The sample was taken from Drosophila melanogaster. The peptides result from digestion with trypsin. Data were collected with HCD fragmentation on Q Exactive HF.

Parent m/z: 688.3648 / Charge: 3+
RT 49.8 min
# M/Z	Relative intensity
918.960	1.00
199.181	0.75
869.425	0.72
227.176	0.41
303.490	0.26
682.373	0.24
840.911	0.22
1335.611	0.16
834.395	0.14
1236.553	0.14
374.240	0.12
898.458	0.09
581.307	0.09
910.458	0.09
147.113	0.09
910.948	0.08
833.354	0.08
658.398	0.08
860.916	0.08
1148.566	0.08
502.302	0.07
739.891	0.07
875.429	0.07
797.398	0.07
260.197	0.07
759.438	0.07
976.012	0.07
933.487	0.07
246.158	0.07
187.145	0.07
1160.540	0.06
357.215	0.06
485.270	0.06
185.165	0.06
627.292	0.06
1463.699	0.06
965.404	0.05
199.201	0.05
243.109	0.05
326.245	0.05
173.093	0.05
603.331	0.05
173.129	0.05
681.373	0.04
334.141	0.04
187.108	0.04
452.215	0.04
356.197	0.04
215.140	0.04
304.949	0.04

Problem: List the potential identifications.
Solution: LLVGSDDYGRDLTGVQNLK
P(correct): 99%
Not ruled out: none found

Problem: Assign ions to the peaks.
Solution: 147.113 -> y1+, 187.145 -> internal LT-CO, 199.181 -> a2+, 215.140 -> internal LT, 227.176 -> b2+, 243.109 -> internal QN, 260.197 -> y2+, 326.245 -> b3+, 357.215 -> y3-NH3+, 374.240 -> y3+, 485.270 -> y4-NH3+, 502.302 -> y4+, 682.373 -> y12++, 739.891 -> y13++, 759.438 -> y7+, 797.398 -> y14++, 840.911 -> y15++, 860.916 -> y16-NH3++, 869.425 -> y16++, 918.960 -> y17++

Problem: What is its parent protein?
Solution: Spectrin alpha chain (alpha-Spec, P13395), residues 1733 to 1751.

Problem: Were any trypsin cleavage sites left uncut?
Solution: The enzyme failed to cut after R10, giving a count of 1.

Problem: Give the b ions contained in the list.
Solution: b2 and b3.

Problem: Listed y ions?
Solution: y1, y2, y3, y4, y7, y12, y13, y14, y15, y16 and y17.